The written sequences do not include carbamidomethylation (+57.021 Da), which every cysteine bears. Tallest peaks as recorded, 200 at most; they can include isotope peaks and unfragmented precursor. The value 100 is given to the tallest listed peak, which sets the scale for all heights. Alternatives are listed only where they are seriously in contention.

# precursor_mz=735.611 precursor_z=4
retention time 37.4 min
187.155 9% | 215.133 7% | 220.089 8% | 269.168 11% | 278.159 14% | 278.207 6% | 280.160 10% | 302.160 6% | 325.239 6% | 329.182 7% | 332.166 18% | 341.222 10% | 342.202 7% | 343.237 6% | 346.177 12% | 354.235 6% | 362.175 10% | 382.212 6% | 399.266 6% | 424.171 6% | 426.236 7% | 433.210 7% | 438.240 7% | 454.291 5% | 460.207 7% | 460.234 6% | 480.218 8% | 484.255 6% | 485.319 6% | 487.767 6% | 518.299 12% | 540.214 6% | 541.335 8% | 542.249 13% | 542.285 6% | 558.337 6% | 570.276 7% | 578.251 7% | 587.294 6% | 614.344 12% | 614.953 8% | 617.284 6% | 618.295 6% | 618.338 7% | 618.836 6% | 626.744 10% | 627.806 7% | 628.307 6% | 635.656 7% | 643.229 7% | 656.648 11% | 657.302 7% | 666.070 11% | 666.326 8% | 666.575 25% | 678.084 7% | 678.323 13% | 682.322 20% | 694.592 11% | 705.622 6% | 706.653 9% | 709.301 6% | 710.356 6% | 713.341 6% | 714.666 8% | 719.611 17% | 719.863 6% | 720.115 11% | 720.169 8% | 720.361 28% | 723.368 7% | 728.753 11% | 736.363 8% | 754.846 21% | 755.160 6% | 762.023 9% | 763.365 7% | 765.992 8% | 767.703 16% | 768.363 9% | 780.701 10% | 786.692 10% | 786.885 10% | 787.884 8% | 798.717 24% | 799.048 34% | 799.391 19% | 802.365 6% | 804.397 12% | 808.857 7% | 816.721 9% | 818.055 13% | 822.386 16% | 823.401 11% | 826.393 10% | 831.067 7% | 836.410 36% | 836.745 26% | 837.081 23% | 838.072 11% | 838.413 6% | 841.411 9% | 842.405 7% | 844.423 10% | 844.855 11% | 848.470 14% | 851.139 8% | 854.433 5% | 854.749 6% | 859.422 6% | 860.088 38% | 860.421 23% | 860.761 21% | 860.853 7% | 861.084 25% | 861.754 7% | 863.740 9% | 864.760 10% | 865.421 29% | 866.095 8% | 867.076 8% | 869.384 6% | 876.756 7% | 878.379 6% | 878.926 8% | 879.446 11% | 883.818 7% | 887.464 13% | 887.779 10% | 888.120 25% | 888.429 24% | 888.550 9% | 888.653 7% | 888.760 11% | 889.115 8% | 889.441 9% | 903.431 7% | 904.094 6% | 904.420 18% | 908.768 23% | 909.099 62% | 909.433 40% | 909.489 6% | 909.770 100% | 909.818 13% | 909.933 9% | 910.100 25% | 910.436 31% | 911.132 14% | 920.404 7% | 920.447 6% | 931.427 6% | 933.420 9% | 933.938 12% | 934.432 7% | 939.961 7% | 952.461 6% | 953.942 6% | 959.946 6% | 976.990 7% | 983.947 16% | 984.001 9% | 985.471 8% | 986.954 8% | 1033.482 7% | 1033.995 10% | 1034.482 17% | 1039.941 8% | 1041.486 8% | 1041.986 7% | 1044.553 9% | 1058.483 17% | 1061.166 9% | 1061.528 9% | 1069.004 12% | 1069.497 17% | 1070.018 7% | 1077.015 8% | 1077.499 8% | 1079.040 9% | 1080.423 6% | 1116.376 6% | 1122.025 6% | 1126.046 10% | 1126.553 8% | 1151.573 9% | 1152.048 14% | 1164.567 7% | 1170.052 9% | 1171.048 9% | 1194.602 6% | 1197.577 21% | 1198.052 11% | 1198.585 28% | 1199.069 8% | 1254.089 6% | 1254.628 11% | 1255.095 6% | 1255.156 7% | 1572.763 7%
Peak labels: 822.39 is y6, 657.30 is y10²⁺, 869.38 is y14²⁺, 933.42 is y15²⁺ +K, 983.95 is y16²⁺ +T, 1033.48 is y17²⁺ +V, 1069.00 is y18²⁺ +A, 1197.58 is y21²⁺ +GSL, 798.72 is y21³⁺, 836.41 is y22³⁺ +L, 860.09 is y23³⁺ +A, 909.10 is y24³⁺ +M(+15.99), 362.18 is b3 +TLM(+15.99), 433.21 is b4 +A, 920.40 is y7-NH3, 460.21 is y7-H2O²⁺, 860.85 is y14-NH3²⁺, 719.61 is prec-CH4SO⁴⁺, 719.86 is prec-CH4SO⁴⁺+i, 720.12 is prec-CH4SO⁴⁺+2i, 720.36 is prec-CH4SO⁴⁺+3i, 799.05 is y21³⁺+i, 836.75 is y22³⁺+i, 837.08 is y22³⁺+2i, 860.42 is y23³⁺+i, 860.76 is y23³⁺+2i, 909.43 is y24³⁺+i, 909.77 is y24³⁺+2i, 910.10 is y24³⁺+3i, 1069.50 is y18²⁺+i
Peptide call: TLM(+15.99)ALGSLAVTKN(+0.98)DGHYRGDPNWFMK [unlikely] / TLM(+15.99)ALGSLAVTKNDGHYRGDPN(+0.98)WFMK [unlikely]

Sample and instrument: Organism: Ovis aries. Proteomic profiling of biodegradable small-diameter tissue-engineered vascular grafts explanted from the sheep carotid artery after long-term implantation, to find molecular signatures of graft remodelling or failure. Grafts are compared with intact contralateral carotid arteries from the same animals. The sample was digested using trypsin. Measurements were performed with timsTOF Pro as the instrument.